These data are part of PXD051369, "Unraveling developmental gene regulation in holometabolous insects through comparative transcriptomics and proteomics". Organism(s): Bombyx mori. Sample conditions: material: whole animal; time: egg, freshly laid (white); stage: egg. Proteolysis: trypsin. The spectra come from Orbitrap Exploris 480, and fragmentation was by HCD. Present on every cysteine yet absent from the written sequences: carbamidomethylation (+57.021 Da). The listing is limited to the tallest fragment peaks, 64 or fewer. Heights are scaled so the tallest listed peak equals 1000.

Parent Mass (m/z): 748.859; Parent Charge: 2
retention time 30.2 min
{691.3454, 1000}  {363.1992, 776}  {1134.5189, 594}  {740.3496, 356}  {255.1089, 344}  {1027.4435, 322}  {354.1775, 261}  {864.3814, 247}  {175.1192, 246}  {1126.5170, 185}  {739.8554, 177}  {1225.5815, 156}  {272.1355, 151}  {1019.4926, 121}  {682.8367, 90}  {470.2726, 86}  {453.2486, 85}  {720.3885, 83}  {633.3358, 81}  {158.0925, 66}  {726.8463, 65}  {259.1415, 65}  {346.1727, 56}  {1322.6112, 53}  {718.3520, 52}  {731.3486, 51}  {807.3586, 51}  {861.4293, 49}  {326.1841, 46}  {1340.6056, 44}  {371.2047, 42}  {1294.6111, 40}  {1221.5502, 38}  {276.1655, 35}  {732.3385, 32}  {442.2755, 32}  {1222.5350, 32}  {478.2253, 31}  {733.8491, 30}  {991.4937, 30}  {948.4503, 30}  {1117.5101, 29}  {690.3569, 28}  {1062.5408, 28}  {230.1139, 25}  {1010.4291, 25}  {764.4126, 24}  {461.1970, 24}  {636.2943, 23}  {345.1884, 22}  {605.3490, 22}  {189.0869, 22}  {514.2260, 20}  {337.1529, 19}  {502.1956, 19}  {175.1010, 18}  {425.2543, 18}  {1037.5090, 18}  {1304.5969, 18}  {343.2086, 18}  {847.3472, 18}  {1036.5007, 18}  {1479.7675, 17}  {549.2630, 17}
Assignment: DRVVYGGNSADSTR
Probability: 99%
Not ruled out: -
Modifications: none
Calculated monoisotopic mass: 1495.7015 Da
Intensity explained: 88%
Backbone bonds with an ion: 12 of 13
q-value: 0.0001
Measured neutral mass: 1495.703 Da
What each peak is: 158.0925 [y1-NH3]; 175.1192 [y1]; 189.0869 [int. ST]; 255.1089 [b2-NH3]; 259.1415 [y2-NH3]; 272.1355 [b2]; 276.1655 [y2]; 343.2086 [a3]; 345.1884 [y3-H2O]; 346.1727 [y3-NH3]; 354.1775 [b3-NH3]; 363.1992 [y3]; 371.2047 [b3]; 442.2755 [a4]; 453.2486 [b4-NH3]; 461.1970 [y4-NH3]; 470.2726 [b4]; 478.2253 [y4]; 514.2260 [y10²⁺]; 549.2630 [y5]; 633.3358 [b5]; 636.2943 [y6]; 682.8367 [y13-NH3²⁺]; 690.3569 [b6]; 691.3454 [y13²⁺]; 739.8554 [parent-H2O²⁺]; 740.3496 [parent-NH3²⁺]; 807.3586 [y8]; 847.3472 [y9-NH3]; 861.4293 [b8]; 864.3814 [y9]; 948.4503 [b9]; 991.4937 [a10]; 1019.4926 [b10]; 1027.4435 [y10]; 1126.5170 [y11]; 1134.5189 [b11]; 1221.5502 [b12]; 1225.5815 [y12]; 1304.5969 [b13-H2O]